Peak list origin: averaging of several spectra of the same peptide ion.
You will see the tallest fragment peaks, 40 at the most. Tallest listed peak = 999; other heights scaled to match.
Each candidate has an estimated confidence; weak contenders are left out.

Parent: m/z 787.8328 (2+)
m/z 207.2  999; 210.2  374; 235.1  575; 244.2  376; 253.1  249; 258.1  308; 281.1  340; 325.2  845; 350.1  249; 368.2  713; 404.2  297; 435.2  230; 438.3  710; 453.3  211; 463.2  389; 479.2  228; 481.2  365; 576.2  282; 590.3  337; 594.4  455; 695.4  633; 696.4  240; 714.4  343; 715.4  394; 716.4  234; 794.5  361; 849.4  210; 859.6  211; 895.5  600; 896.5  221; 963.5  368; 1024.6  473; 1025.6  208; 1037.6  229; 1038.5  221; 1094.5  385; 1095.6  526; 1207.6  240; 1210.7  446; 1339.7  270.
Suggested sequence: C(pyrocam)HSIMNC(cam)VSVC(cam)PK
ID confidence: confident
Alternative assignments: none close
Monoisotopic mass: 1573.6510 Da | Explained intensity: 31% | Backbone bonds with an ion: 8 of 12 | Organism: Escherichia coli
Identified fragments:
m/z 244.2: y2
m/z 253.1: a2
m/z 281.1: b2
m/z 350.1: b3-H2O
m/z 368.2: b3
m/z 404.2: y3
m/z 453.3: a4
m/z 463.2: b4-H2O
m/z 481.2: b4
m/z 590.3: y5
m/z 849.4: y7
m/z 963.5: y8
m/z 1094.5: y9
m/z 1207.6: y10

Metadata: The sample was obtained from Escherichia coli. Peptide fragmentation: HCD. Expect fragment mass errors of up to 0.5 m/z.